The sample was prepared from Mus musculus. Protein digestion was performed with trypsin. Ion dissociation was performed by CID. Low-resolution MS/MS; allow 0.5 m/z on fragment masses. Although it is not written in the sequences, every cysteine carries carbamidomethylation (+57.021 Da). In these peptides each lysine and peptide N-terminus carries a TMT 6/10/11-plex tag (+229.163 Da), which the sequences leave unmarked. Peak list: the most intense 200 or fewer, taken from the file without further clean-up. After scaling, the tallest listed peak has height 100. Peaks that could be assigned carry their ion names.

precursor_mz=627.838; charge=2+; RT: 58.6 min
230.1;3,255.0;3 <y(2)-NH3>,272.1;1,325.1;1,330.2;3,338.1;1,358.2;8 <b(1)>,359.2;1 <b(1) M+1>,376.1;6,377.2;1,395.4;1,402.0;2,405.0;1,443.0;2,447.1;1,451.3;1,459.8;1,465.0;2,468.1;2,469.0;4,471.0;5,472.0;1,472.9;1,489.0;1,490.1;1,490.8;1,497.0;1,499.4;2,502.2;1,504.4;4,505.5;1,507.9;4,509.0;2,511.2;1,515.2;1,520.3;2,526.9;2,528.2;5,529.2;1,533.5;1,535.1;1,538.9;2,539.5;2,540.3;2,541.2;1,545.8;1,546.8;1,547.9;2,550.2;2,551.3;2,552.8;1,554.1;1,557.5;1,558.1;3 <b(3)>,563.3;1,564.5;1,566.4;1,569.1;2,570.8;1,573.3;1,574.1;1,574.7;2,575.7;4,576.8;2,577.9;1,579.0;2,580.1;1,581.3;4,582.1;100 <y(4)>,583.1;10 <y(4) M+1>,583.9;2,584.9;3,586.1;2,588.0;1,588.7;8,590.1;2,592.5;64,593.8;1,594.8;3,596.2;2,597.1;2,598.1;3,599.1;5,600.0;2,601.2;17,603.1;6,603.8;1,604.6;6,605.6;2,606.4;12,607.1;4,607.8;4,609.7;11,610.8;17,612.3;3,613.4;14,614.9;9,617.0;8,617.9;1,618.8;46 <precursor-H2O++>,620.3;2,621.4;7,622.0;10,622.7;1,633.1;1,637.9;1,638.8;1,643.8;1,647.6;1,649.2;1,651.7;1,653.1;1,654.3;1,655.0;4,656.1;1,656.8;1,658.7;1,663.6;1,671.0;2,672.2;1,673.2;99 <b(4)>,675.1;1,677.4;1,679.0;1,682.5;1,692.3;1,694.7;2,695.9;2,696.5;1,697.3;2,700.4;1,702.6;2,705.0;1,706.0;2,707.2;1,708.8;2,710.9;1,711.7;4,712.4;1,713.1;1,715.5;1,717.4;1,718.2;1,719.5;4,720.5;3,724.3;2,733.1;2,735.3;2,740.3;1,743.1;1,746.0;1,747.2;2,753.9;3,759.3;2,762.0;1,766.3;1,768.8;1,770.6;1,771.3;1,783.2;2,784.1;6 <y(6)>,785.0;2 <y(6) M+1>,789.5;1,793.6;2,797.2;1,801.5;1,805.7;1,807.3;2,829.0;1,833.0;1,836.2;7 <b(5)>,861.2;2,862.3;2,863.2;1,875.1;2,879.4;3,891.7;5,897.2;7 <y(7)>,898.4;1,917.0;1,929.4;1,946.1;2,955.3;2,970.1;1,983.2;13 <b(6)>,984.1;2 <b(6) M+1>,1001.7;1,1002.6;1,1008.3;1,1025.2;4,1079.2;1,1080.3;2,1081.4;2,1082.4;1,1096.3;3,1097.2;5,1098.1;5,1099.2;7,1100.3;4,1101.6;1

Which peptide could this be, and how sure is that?
1. QISDYFPR - confident